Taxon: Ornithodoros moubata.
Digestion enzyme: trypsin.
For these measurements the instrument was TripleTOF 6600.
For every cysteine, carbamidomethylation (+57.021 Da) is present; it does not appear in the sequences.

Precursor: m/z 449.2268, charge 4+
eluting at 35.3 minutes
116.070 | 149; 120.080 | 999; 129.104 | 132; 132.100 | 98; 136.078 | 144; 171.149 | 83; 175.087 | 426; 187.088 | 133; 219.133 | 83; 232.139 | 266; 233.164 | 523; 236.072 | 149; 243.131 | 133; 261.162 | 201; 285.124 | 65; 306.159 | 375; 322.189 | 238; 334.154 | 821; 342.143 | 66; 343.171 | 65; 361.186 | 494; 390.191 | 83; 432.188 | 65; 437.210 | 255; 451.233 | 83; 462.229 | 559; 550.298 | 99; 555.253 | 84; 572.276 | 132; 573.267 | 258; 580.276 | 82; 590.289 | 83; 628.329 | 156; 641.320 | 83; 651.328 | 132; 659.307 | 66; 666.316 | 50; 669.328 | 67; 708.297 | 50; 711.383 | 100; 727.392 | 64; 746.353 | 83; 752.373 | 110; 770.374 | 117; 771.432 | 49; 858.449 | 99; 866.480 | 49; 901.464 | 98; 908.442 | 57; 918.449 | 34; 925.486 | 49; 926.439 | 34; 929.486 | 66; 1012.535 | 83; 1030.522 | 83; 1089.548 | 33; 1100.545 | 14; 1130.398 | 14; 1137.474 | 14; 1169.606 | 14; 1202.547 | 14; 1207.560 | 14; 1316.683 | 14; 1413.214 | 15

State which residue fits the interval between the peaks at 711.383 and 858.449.
It works out to 147.066, which fits phenylalanine (F) (residue mass 147.068).

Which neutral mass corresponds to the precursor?
With 1.00728 as the proton mass, (m/z − 1.00728) × 4 = 1792.878 Da.

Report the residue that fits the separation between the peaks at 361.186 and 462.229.
With a residue mass of 101.048, threonine (T) matches the gap of 101.043.

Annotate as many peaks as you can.
232.139  y2 +GR
361.186  y3 +E
462.229  y4 +T
590.289  y5 +Q
261.162  b2 +FL
711.383  b6
858.449  b7 +F
929.486  b8 +A
1030.522  b9 +T
343.171  y3-H2O
572.276  y5-H2O
573.267  y5-NH3
659.307  y6-H2O
746.353  y7-H2O
1202.547  y11-H2O
1012.535  b9-H2O
233.164  a2
322.189  LAH internal
120.080  Imm-F

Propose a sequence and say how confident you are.
FLELAHFATSSQTEGR
Conf.: secure

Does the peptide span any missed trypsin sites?
Count: 0.

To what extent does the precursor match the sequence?
Computed m/z 449.2259, giving +2.0 ppm error.

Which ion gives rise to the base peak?
m/z 120.080 = Imm-F; the immonium ion of phenylalanine.